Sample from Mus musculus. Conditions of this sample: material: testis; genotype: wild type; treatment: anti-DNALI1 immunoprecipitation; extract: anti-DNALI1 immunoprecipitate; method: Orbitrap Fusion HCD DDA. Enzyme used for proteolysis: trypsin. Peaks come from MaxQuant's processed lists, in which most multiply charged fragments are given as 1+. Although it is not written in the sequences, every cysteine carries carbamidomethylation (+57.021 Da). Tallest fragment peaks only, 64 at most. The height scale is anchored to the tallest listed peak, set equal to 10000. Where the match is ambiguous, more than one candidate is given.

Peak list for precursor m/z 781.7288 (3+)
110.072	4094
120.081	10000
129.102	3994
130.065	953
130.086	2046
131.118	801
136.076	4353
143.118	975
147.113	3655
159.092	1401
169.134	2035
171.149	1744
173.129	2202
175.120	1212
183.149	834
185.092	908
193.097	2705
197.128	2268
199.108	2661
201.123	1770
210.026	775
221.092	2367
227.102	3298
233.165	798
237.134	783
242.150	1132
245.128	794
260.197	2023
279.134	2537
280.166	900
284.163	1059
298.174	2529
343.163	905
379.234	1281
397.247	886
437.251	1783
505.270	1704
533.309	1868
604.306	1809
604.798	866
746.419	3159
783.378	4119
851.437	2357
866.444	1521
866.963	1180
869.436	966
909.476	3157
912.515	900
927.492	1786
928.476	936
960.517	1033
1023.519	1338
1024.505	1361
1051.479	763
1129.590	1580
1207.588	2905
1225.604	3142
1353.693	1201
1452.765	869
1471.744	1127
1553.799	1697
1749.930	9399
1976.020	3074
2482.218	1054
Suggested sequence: GYFPEPVTVKW(ox)NYGALSSGVR
Match confidence: 0.90
Other contenders: nothing close
Mods: oxidation on W11 | Formula: C109H159N27O31 | Calculated mass: 2342.1695 Da | Mass error: -2.1 ppm | Cleavages seen: 12 of 20 | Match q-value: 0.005 | Stretches of unproven order: G1-Y2, P4-E5, P6-V7, G14-L16, S17-V20
Fragment annotation:
- F immonium, 120.081
- Y immonium, 136.076
- W immonium, 159.092
- int(PV-CO), 169.134
- int(VT-CO), 173.129
- y1, 175.120
- a2, 193.097
- int(PV), 197.128
- int(PE-CO), 199.108
- int(VT), 201.123
- b2, 221.092
- int(PE), 227.102
- int(GAL), 242.150
- int(FP), 245.128
- int(PVT-H2O), 280.166
- int(PVT), 298.174
- int(PVTV), 397.247
- y5, 505.270
- y11-H2O 2+, 604.306
- y11-NH3 2+, 604.798
- y8, 746.419
- y16-NH3 2+, 866.963
- y9, 909.476
- y10, 1023.519
- y11-H2O, 1207.588
- y11, 1225.604
- y12, 1353.693
- y13, 1452.765
- y14, 1553.799
- y16, 1749.930
- y18, 1976.020